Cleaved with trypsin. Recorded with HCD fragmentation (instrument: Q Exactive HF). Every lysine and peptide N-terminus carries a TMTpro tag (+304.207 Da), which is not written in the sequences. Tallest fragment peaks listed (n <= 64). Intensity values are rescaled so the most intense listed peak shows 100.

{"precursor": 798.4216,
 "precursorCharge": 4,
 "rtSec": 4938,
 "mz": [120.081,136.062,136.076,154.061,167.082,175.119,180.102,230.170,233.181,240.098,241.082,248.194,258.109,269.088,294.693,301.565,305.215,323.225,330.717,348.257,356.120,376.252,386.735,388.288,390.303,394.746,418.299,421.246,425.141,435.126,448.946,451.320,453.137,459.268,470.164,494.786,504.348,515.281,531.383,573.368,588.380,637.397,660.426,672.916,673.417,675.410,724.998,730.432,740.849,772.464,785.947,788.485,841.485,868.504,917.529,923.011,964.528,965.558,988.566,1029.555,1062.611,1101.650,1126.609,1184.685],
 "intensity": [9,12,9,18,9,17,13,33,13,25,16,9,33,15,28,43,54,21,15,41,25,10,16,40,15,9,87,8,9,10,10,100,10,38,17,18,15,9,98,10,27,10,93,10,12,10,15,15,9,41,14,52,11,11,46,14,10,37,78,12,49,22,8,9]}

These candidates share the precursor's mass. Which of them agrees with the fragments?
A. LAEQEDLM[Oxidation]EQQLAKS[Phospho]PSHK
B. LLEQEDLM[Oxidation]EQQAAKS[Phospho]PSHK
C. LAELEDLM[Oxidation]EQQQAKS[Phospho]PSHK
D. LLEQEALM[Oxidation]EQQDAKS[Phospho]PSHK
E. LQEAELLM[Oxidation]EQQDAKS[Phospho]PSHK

Option D: LLEQEALM[Oxidation]EQQDAKS[Phospho]PSHK. Matched b and y ion counts: 8 for A, 12 for B, 9 for C, 14 for D and 10 for E.

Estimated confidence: 0.99
Marked peaks: y1 (451.32), b2 (531.38), b3 (660.43), b1 (418.30), b6 (988.57), intact tag (305.22), b4 (788.49), b5 (917.53), y4 (772.46), internal EQ (258.11), y2++ (294.69), y2 (588.38), internal EQ-H2O (240.10), b7 (1101.65), y4++ (386.74), internal AK (504.35), a1 (390.30), y8-H3PO4++ (730.43), y11-H3PO4++ (923.01), y7-H3PO4++ isotope (673.42), y5-H3PO4 (841.49), y3 (675.41), y7-H3PO4++ (672.92), y6-H3PO4++ (637.40), b8-CH4SO (1184.69), y5-H3PO4++ (421.25), b14++ (1126.61)